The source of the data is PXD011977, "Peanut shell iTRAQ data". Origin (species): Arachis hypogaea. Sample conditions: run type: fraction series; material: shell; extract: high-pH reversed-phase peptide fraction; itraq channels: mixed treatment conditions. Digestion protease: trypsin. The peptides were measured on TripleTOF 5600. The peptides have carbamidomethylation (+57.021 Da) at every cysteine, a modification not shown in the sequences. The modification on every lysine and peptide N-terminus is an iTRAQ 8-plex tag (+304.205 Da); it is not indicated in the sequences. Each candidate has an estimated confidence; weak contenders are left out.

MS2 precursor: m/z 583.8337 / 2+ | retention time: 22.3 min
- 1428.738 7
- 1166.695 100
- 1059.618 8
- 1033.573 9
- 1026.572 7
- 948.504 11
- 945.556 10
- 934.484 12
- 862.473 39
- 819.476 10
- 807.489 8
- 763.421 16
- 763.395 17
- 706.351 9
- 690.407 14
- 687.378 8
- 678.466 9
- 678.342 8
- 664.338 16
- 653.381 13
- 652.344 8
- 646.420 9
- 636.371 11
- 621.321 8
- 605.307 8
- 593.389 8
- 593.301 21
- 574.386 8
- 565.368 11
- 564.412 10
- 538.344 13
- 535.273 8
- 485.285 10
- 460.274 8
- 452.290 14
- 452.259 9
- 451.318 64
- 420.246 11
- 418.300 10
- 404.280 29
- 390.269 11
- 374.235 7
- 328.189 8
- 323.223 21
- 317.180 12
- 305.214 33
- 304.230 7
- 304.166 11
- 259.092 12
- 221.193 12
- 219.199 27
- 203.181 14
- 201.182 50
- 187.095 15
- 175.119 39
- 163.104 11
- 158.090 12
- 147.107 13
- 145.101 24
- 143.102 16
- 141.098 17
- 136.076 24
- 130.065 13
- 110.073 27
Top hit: VVAAFAER
Certainty: 90%
Chemical formula: C46[13C]7H87N14[15N]O14
Backbone bonds with an ion: 5 of 7
Precursor neutral mass: 1165.653 Da
Residues the ladder does not order: A4-A6
Ion assignments:
y1-NH3: 158.090
y1: 175.119
y2: 304.166
intact tag: 305.214
b1: 404.280
b3: 574.386
y5: 593.301
y6: 664.338
y7: 763.421